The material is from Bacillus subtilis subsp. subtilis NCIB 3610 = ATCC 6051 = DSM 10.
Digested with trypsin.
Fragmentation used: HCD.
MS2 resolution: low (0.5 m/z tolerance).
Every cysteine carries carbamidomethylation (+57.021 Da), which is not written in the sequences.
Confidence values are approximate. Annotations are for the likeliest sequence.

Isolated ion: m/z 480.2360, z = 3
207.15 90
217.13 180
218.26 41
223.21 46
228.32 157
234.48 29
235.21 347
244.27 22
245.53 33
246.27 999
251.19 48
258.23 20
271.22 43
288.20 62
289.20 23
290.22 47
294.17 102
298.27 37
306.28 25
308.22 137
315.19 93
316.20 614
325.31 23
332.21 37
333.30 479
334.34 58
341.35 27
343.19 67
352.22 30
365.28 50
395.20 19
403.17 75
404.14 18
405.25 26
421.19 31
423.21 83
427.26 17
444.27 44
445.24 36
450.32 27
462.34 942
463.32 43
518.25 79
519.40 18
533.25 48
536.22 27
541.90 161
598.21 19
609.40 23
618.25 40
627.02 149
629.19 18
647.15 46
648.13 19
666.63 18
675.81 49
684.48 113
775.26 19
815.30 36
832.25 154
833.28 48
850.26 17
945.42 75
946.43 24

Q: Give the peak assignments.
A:
y3+: 332.21
y4+: 403.17
y5+: 518.25
y8+: 832.25
y9+: 945.42
y10++: 541.90
y12++: 627.02
y13++: 684.48
y3-NH3+: 315.19
y4+ isotope: 404.14
y5+ isotope: 519.40
y8+ isotope: 833.28
y9+ isotope: 946.43

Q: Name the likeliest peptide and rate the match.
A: ADGIHIGQEDANAK
How sure: confident, 99%
Other possibilities: n/a

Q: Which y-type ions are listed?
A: y3, y4, y5, y8, y9, y10, y12 and y13.

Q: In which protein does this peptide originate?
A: Thiamine-phosphate synthase (thiE, P39594), residues 90 to 103.

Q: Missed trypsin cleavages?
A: None present.

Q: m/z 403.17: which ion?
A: Assignment for m/z 403.17: y4+, i.e. the last 4 residues (ANAK), charge 1+.